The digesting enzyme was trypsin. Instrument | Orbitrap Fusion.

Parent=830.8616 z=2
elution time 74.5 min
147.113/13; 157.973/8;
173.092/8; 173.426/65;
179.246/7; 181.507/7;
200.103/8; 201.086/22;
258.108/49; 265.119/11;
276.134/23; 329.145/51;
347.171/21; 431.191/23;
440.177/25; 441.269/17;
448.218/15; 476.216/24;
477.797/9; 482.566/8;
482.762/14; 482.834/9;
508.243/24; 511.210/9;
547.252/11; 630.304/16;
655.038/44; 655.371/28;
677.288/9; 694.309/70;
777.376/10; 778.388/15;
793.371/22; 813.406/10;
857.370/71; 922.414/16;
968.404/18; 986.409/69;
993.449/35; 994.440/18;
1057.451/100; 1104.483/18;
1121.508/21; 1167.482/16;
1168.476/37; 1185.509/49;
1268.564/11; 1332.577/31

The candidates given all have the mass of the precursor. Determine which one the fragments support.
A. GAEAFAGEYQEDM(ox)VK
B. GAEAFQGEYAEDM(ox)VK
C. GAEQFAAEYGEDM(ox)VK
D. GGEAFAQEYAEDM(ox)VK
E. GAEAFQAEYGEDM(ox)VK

Choose E, GAEAFQAEYGEDM(ox)VK. Matched ions (b and y): 9 for A, 8 for B, 7 for C, 2 for D and 11 for E.

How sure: 0.99
Fragment assignments: 147.113 (y1), 508.243 (y4), 694.309 (y6), 857.370 (y7), 986.409 (y8), 1057.451 (y9), 1185.509 (y10), 1332.577 (y11), 258.108 (b3), 329.145 (b4), 476.216 (b5), 793.371 (y7-CH4SO), 922.414 (y8-CH4SO), 968.404 (y8-H2O), 993.449 (y9-CH4SO), 1121.508 (y10-CH4SO), 1168.476 (y10-NH3), 448.218 (a5), 173.092 (int AE-CO), 200.103 (int QA), 201.086 (int AE), 276.134 (int FQ), 347.171 (int AFQ)